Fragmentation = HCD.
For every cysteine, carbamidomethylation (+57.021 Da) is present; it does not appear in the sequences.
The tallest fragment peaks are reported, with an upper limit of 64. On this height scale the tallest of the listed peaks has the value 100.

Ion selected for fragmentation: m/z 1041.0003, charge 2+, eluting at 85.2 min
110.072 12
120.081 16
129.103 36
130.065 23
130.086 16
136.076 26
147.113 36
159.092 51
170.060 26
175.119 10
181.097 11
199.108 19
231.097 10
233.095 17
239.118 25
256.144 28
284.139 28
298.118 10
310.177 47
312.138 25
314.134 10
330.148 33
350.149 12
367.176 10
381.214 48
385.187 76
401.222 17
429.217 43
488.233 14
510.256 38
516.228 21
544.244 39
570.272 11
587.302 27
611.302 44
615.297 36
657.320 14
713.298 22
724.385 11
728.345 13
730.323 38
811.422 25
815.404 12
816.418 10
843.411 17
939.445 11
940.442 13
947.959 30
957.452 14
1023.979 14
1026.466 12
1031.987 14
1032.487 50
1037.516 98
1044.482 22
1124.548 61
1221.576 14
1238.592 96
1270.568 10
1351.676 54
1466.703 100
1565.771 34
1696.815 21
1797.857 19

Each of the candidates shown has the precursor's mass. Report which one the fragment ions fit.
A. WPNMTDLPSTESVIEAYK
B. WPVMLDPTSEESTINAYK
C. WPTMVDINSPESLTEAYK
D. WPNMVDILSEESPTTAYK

Option C.

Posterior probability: 99%
Fragment annotation:
129.10 y(1)-H2O
130.09 y(1)-NH3
136.08 imm. Y
147.11 y(1)
159.09 imm. W
181.10 internal-PT-H2O
199.11 internal-PT
231.10 internal-TE
233.10 internal-TM
256.14 a(2)
284.14 b(2)
310.18 y(2)
312.14 internal-PTM-H2O
314.13 internal-SPE
330.15 internal-PTM
367.18 b(3)-H2O
381.21 y(3)
385.19 b(3)
429.22 internal-PTMV
488.23 a(4)
510.26 y(4)
516.23 b(4)
544.24 internal-PTMVD
587.30 a(5)
611.30 y(5)
615.30 b(5)
724.39 y(6)
730.32 b(6)
811.42 y(7)
843.41 b(7)
939.45 b(8)-H2O
940.44 b(8)-H2O 13C
947.96 y(17)++
957.45 b(8)
1026.47 b(9)-H2O
1031.99 prec-H2O++
1032.49 prec-NH3++
1037.52 y(9)
1044.48 b(9)
1124.55 y(10)
1238.59 y(11)
1270.57 b(11)
1351.68 y(12)
1466.70 y(13)
1565.77 y(14)
1696.82 y(15)
1797.86 y(16)